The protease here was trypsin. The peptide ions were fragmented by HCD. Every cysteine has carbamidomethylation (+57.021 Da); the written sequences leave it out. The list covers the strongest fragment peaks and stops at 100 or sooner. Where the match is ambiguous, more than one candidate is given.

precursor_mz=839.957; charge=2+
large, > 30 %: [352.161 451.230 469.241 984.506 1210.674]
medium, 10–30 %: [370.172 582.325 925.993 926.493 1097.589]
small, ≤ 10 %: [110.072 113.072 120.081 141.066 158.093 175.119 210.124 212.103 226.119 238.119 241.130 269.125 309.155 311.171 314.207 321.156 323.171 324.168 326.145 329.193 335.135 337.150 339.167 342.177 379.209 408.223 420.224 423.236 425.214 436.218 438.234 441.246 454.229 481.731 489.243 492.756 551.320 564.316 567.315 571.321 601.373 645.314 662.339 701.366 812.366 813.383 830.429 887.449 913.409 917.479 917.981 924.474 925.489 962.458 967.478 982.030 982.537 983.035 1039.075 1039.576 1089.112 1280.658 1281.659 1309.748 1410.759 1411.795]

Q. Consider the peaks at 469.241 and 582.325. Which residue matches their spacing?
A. Observed 113.084, residue mass 113.084, matched to leucine or isoleucine (L/I).

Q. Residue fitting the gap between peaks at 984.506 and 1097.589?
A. The spacing of 113.083 matches leucine or isoleucine (L/I), whose residue mass is 113.084.

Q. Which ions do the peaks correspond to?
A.
175.119	y1 +R
379.209	y3 +GF
662.339	y5 +PW
830.429	y7 +PA
887.449	y8 +G
984.506	y9 +P
492.756	y9²⁺
1097.589	y10 +L
1210.674	y11 +I
1309.748	y12 +V
141.066	b1 +[Carbamyl]-P
269.125	b2 +Q
370.172	b3 +T
469.241	b4 +V
582.325	b5 +I
158.093	y1-NH3
645.314	y5-NH3
967.478	y9-NH3
352.161	b3-H2O
451.230	b4-H2O
564.316	b5-H2O
113.072	a1
241.130	a2
342.177	a3
441.246	a4
226.119	internal GPA
314.207	internal TVI
323.171	internal PGPA
420.224	internal PGPAP
120.081	immonium F

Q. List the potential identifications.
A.
1. [Carbamyl]-PQTVILPGPAPWGFR - confident, 99%

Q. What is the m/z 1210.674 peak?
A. The m/z 1210.674 peak is y11, meaning the last 11 residues (ILPGPAPWGFR), charge 1+.